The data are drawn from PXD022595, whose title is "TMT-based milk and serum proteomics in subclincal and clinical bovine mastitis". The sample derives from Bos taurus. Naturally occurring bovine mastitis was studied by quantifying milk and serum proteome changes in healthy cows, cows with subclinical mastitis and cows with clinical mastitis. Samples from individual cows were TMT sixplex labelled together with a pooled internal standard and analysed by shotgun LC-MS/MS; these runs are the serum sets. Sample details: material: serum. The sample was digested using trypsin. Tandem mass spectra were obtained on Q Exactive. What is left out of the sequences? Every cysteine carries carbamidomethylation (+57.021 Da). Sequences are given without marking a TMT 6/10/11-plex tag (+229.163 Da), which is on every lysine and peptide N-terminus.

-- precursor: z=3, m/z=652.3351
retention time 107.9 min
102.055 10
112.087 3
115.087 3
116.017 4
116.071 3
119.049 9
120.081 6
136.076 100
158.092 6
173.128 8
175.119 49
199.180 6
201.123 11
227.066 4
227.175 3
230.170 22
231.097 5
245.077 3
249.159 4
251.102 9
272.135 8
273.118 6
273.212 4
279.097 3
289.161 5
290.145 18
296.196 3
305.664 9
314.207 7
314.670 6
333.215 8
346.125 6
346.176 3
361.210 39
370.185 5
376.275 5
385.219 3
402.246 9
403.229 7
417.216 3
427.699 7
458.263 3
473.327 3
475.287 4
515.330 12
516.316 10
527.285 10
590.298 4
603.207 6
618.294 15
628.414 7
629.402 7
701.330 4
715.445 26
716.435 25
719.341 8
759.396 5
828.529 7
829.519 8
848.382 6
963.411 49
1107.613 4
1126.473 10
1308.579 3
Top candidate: MPCTEDYLSLILNR with an M+1 precursor, 0.75; or MPCTEDYLSLILN[+0.9840]R, 0.15
The 1 Da shift has two readings: isotope or deamidation.
Organism: Bos taurus; Measured neutral mass: 1953.983 Da (M+1 peak)
Fragment ions (top candidate): 175.119 = y1+, 289.161 = y2+, 402.246 = y3+, 515.330 = y4+, 628.414 = y5+, 715.445 = y6+, 828.529 = y7+, 361.210 = b1+, 458.263 = b2+, 618.294 = b3+, 719.341 = b4+, 848.382 = b5+, 963.411 = b6+, 1126.473 = b7+, 158.092 = y1-NH3+, 272.135 = y2-NH3+, 385.219 = y3-NH3+, 701.330 = b4-H2O+, 1308.579 = b9-H2O+, 333.215 = a1+, 590.298 = a3+, 173.128 = internal-LS-CO, 199.180 = internal-LI-CO, 201.123 = internal-LS, 227.066 = internal-ED-H2O, 227.175 = internal-LI, 231.097 = internal-TE, 245.077 = internal-ED, 251.102 = internal-DY-CO, 279.097 = internal-DY, 296.196 = internal-LSL-H2O, 314.207 = internal-LSL, 346.125 = internal-TED, 603.207 = internal-PCTED, 102.055 = immonium E, 112.087 = immonium R-NH3, 136.076 = immonium Y, 230.170 = tag ion